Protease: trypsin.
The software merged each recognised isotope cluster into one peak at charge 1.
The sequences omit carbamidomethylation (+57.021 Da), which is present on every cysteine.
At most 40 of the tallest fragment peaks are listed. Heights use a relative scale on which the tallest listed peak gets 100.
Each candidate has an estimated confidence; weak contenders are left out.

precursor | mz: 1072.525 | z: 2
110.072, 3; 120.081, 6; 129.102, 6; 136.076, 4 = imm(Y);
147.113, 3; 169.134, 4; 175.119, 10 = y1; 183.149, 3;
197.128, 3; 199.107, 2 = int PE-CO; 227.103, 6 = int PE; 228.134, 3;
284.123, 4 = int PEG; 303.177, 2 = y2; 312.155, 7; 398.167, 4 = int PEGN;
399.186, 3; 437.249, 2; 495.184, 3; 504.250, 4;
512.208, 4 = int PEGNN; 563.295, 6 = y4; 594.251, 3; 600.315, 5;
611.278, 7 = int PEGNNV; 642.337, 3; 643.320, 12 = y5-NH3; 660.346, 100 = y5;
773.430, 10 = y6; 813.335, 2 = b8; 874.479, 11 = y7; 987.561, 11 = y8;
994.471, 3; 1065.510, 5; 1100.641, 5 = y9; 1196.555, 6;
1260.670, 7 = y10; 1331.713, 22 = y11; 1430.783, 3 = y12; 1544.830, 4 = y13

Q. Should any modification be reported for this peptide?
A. No modifications to list.

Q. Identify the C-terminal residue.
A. R = arginine.

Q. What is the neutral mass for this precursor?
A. It is 2143.035 Da, since (m/z − 1.00728) × 2 gives that value.

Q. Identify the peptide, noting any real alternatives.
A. DSPEGNNVACILTLPPYQR
Probability correct: 99%
Could also be: none found

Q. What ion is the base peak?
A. Assignment for m/z 660.346: y5, i.e. the last 5 residues (PPYQR), charge 1+.